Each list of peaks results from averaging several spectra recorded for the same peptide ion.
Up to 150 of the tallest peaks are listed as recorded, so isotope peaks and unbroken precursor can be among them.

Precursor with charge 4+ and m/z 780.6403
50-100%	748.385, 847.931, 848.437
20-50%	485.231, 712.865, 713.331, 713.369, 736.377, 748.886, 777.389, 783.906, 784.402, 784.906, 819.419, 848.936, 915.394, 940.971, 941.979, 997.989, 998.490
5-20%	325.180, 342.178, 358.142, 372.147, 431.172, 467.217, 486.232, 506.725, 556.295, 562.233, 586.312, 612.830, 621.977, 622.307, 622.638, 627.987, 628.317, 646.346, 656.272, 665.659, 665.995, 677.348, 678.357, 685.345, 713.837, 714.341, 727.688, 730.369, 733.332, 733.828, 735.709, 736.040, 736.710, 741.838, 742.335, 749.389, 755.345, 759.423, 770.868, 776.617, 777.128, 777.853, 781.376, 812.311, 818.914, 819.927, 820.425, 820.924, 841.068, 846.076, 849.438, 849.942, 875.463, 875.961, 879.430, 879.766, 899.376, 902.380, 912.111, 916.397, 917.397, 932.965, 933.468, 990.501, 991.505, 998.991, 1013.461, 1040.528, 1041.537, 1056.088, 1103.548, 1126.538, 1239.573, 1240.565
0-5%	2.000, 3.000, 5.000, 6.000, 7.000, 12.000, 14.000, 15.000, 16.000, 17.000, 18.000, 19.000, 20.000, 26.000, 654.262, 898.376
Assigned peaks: y5 (646.346), y6 +L (759.423), y9 +GSH (1040.528), y10++ +A (556.295), y11++ +L (612.830), y12++ +E (677.348), y13++ +A (712.865), y14++ +A (748.385), y15++ +A (783.906), y16++ +A (819.419), y17++ +G (847.931), y18++ +W (940.971), y19++ +N (997.989), y19+++ (665.659), y21+++ +PL (735.709), y24+++ +ESD (846.076), b5 (372.147), b6 +I (485.231), b8 +VE (713.331), b10 +SD (915.394), b13 +PLN (1239.573), b6-H2O (467.217), b10-NH3 (898.376), a8 (685.345), PLN internal (325.180), NWG internal (358.142), VESD internal (431.172), b6 M+1 (486.232), y19+++ M+1 (665.995), y13++ M+1 (713.369), b8 M+1 (714.341), y21+++ M+1 (736.040), y21+++ M+2 (736.377), y21+++ M+3 (736.710), y14++ M+1 (748.886), y14++ M+2 (749.389), y15++ M+1 (784.402), y15++ M+2 (784.906), y16++ M+1 (819.927), y16++ M+2 (820.425), y16++ M+3 (820.924), y17++ M+1 (848.437), y17++ M+2 (848.936), y17++ M+3 (849.438), b10 M+1 (916.397), b10 M+2 (917.397), y19++ M+1 (998.490), y19++ M+2 (998.991), y9 M+1 (1041.537)
Assignment: AGN[Deamidated]GAIVESDPLNWGAAAAELAGSHLDEVKR, probability 99%
Modifications: deamidation on N3; Elemental formula: C134H211N39O47; Intensity explained: 66%; Residues the ladder does not order: A1-A5, S9-D10, P11-L12, G23-H25, D27-R31

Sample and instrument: The biological source of the sample is Zea mays. Spectra were acquired by CID fragmentation.